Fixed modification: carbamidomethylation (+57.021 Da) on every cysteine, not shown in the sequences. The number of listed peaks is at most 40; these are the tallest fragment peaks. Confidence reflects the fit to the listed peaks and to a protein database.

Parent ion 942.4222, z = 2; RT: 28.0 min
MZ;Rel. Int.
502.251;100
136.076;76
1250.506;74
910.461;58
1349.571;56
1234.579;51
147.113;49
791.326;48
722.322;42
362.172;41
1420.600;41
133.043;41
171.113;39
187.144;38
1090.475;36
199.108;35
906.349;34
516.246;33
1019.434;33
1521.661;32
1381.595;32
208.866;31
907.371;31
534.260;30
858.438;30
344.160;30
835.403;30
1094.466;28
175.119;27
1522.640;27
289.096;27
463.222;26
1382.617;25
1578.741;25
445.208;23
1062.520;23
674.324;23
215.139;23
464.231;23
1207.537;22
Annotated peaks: 147.11: y1; 464.23: y4; 722.32: y6; 835.40: y7; 1062.52: y9; 1234.58: y11; 1381.60: y12; 215.14: b2; 1420.60: b12; 187.14: a2; 133.04: immonium C(cam)
Proposed peptides:
  TLCQM[Oxidation]GDNLIEEETSK (confidence 0.98)
Modified residues: oxidation on M5 | Elemental formula: C75H126N20O32S2 | Explained intensity: 26% | Backbone bonds with an ion: 8 of 15 | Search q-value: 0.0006 | Order not shown by the fragments: T1-L2, C3-Q4, G6-D7, N8-L9, E13-S15
Further peaks fit a co-eluting peptide: TPYTAVCAIDCEPEEK [z=2] - 199.11: b2; 362.17: b3; 502.25: y4; 791.33: y6; 906.35: y7; 1019.43: y8; 1090.48: y9; 1250.51: y10; 1349.57: y11; 1521.66: y13

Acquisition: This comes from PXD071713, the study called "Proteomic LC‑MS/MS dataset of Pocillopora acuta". The sample was taken from Pocillopora acuta. For digestion, trypsin was used. Precursors were fragmented using HCD; instrument: Q Exactive HF.